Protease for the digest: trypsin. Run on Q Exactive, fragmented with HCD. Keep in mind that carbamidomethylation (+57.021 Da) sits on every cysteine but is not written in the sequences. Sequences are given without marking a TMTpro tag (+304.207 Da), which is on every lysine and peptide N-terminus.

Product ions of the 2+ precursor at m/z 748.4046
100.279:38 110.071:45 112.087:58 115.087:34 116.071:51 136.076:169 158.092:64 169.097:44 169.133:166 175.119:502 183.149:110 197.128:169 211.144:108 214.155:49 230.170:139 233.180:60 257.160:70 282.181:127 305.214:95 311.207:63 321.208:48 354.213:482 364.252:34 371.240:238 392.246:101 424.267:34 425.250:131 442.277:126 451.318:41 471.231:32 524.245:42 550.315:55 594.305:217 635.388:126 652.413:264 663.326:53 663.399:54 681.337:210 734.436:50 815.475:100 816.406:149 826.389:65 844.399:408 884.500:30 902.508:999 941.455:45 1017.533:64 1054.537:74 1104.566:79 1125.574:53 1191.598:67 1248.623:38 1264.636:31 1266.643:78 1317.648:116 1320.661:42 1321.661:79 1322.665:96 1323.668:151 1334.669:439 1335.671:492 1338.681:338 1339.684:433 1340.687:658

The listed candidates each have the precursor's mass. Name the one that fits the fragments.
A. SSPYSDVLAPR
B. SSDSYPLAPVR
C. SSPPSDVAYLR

Option B: SSDSYPLAPVR.

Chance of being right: 0.99
Fragment assignments:
112.087	imm R-NH3
136.076	imm Y
158.092	y1-NH3
169.097	int. AP
169.133	int. PV-CO
175.119	y1
183.149	int. PL-CO
197.128	int. PV
211.144	int. PL
257.160	y2-NH3
282.181	int. PLA
305.214	intact tag
354.213	y3-NH3
364.252	a1
371.240	y3
392.246	b1
424.267	y4-H2O
425.250	y4-NH3
442.277	y4
594.305	b3
635.388	y6-NH3
652.413	y6
663.326	b4-H2O
681.337	b4
815.475	y7
816.406	a5
826.389	b5-H2O
844.399	b5
884.500	y8-H2O
902.508	y8
941.455	b6
1017.533	y9
1054.537	b7
1104.566	y10
1125.574	b8